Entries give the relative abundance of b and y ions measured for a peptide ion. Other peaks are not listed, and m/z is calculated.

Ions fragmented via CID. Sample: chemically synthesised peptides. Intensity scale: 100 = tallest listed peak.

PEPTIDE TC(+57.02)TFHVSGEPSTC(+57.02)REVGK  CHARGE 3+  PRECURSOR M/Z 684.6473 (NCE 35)
204.13	3 y2
262.09	8 b2
303.20	7 y3
324.13	1 b5^2
363.13	3 b3
417.18	2 b7^2
425.22	4 y7^2
432.25	2 y4
468.73	3 y8^2
510.20	8 b4
510.22	8 b9^2
517.26	100 y9^2
558.74	1 b10^2
588.35	4 y5
602.26	5 b11^2
610.29	15 y11^2
647.26	20 b5
652.78	16 b12^2
653.81	52 y12^2
703.34	34 y13^2
732.80	1 b13^2
746.33	19 b6
748.38	11 y6
833.36	5 b7
845.40	37 y15^2
849.42	5 y7
875.37	24 b15^2
890.38	6 b8
924.90	23 b16^2
936.46	5 y8
953.41	10 b17^2
975.94	2 y17^2
1019.43	42 b9
1033.51	11 y9
1116.48	1 b10
1162.55	1 y10
1203.51	1 b11
1219.57	1 y11
1304.56	1 b12
1306.61	3 y12
1405.67	2 y13

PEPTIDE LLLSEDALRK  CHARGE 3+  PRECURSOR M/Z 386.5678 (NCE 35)
147.11	1 y1
208.65	1 y3^2
227.18	9 b2
244.17	2 y4^2
301.68	1 y5^2
303.21	1 y2
340.26	1 b3
366.21	1 y6^2
409.72	7 y7^2
416.30	1 y3
427.29	1 b4
466.26	100 y8^2
487.34	1 y4
506.30	1 b9^2
522.81	8 y9^2
556.33	1 b5
602.36	1 y5
671.36	1 b6
731.40	1 y6
742.40	1 b7
818.44	1 y7

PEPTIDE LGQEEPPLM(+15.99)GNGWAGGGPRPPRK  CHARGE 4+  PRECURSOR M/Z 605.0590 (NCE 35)
171.11	1 b2
218.48	1 y5^3
249.16	1 y4^2
299.17	4 b3
303.21	1 y2
307.85	1 y9^3
327.21	1 y5^2
331.53	1 y10^3
375.74	1 y6^2
393.56	3 y11^3
400.27	1 y3
412.56	1 y12^3
428.21	5 b4
432.76	3 y8^2
450.58	1 y13^3
461.27	7 y9^2
469.58	4 y14^3
496.79	18 y10^2
497.32	18 y4
518.60	22 y15^3
557.26	100 b5
589.83	23 y11^2
618.34	21 y12^2
653.42	1 y5
654.31	6 b6
664.01	4 y19^3
675.36	7 y13^2
703.87	44 y14^2
707.02	4 y20^3
749.71	2 y21^3
750.47	1 y6
751.36	2 b7
777.39	13 y15^2
833.93	1 y16^2
864.45	9 b8
864.52	9 y8
882.46	1 y17^2
921.54	1 y9
930.99	1 y18^2
992.57	1 y10
995.51	1 y19^2
1009.48	1 b20^2
1011.48	3 b9
1068.50	1 b10
1182.55	1 b11
1239.57	1 b12

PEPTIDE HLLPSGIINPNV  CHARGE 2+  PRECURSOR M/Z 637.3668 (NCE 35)
232.13	3 y2
251.15	5 b2
303.17	1 b6^2
329.18	63 y3
364.23	18 b3
416.26	3 b8^2
443.22	51 y4
461.29	1 b4
473.28	4 b9^2
521.81	6 b10^2
548.32	3 b5
556.31	18 y5
578.83	26 b11^2
605.34	5 b6
669.39	1 y6
718.42	23 b7
726.41	2 y7
813.45	1 y8
831.51	70 b8
910.50	25 y9
945.55	100 b9
1023.58	1 y10
1042.60	1 b10
1136.67	1 y11
1156.65	1 b11

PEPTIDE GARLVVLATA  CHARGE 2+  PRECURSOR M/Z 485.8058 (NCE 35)
191.10	11 y2
249.16	1 b5^2
262.14	6 y3
285.17	1 b3
355.24	1 b7^2
375.22	6 y4
390.76	8 b8^2
398.25	1 b4
421.78	1 y8^2
441.28	100 b9^2
457.30	2 y9^2
474.29	3 y5
497.32	4 b5
573.36	1 y6
596.39	12 b6
686.44	1 y7
709.47	18 b7
780.51	29 b8
881.56	1 b9

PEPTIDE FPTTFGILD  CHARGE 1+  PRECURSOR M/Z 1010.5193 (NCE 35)
346.18	4 b3
360.21	1 y3
417.23	2 y4
447.22	9 b4
564.30	10 y5
594.29	17 b5
651.31	20 b6
665.35	11 y6
764.40	100 b7
766.40	4 y7
863.45	8 y8
877.48	77 b8

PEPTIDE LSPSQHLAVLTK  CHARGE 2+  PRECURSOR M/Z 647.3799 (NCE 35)
201.12	1 b2
248.16	1 y2
298.18	1 b3
361.24	3 y3
382.21	1 b7^2
385.21	1 b4
391.25	1 y7^2
455.28	1 y8^2
460.31	2 y4
467.26	1 b9^2
498.80	1 y9^2
513.27	1 b5
523.80	1 b10^2
531.35	2 y5
547.32	100 y10^2
574.33	1 b11^2
590.84	13 y11^2
650.33	1 b6
763.41	1 b7
781.49	4 y7
834.45	1 b8
909.55	1 y8
933.52	3 b9
996.58	1 y9
1046.60	2 b10
1093.64	4 y10
1147.65	1 b11
1180.67	1 y11

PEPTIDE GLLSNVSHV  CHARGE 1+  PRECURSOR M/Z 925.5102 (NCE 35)
284.20	1 b3
342.18	26 y3
371.23	2 b4
441.25	10 y4
485.27	2 b5
555.29	12 y5
584.34	14 b6
642.32	30 y6
671.37	12 b7
755.40	24 y7
808.43	100 b8
868.49	1 y8

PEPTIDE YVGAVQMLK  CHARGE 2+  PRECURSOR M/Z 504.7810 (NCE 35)
147.11	1 y1
260.15	1 y4^2
260.20	1 y2
263.14	20 b2
309.69	1 y5^2
320.16	2 b3
345.20	1 y6^2
373.72	1 y7^2
391.20	5 b4
391.24	5 y3
423.25	1 y8^2
490.27	4 b5
519.30	4 y4
618.32	9 b6
618.36	9 y5
689.40	2 y6
746.42	100 y7
749.37	1 b7
845.49	2 y8
862.45	2 b8

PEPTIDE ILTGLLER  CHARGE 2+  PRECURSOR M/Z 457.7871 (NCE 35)
175.12	2 y1
227.18	34 b2
304.16	4 y2
328.22	7 b3
344.70	8 y6^2
385.24	3 b4
401.25	3 y7^2
417.25	10 y3
498.33	5 b5
530.33	3 y4
587.35	12 y5
611.41	3 b6
688.40	100 y6
740.46	2 b7
801.48	4 y7

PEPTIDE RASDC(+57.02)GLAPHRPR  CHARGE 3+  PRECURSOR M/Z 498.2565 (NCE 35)
158.09	1 b3^2
175.12	3 y1
214.64	1 y3^2
228.15	1 b2
272.17	8 y2
283.17	2 y4^2
315.18	2 b3
324.13	2 b6^2
331.70	23 y5^2
367.21	8 y6^2
380.67	3 b7^2
416.19	2 b8^2
423.76	2 y7^2
428.27	3 y3
430.20	46 b4
452.27	3 y8^2
464.72	1 b9^2
532.28	100 y9^2
533.25	11 b10^2
565.33	3 y4
589.80	1 y10^2
590.24	5 b5
611.30	7 b11^2
633.31	5 y11^2
647.26	21 b6
659.83	6 b12^2
662.38	16 y5
668.83	30 y12^2
733.42	3 y6
760.34	12 b7
831.38	15 b8
846.51	1 y7
903.53	1 y8
928.43	1 b9
1063.56	1 y9
1065.49	1 b10

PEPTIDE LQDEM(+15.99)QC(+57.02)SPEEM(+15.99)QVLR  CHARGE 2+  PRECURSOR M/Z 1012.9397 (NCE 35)
288.20	4 y2
357.18	3 b3
387.27	10 y3
486.22	5 b4
509.26	1 y8^2
515.33	15 y4
633.25	9 b5
662.37	27 y5
761.31	14 b6
770.33	8 y12^2
791.41	35 y6
834.85	8 y13^2
892.37	28 y14^2
920.45	6 y7
921.34	26 b7
956.40	8 y15^2
1008.38	1 b8
1017.50	22 y8
1104.54	100 y9
1105.43	63 b9
1234.47	12 b10
1264.57	51 y10
1363.51	11 b11
1392.62	24 y11
1510.55	6 b12
1539.66	14 y12
1638.61	4 b13
1668.70	3 y13
1737.68	8 b14
1783.73	8 y14
1850.76	15 b15

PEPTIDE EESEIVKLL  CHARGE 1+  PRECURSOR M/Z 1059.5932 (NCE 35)
346.12	1 b3
373.28	9 y3
472.35	6 y4
475.17	3 b4
585.43	2 y5
588.25	10 b5
687.32	20 b6
714.48	1 y6
801.51	7 y7
815.41	9 b7
928.50	100 b8
930.55	3 y8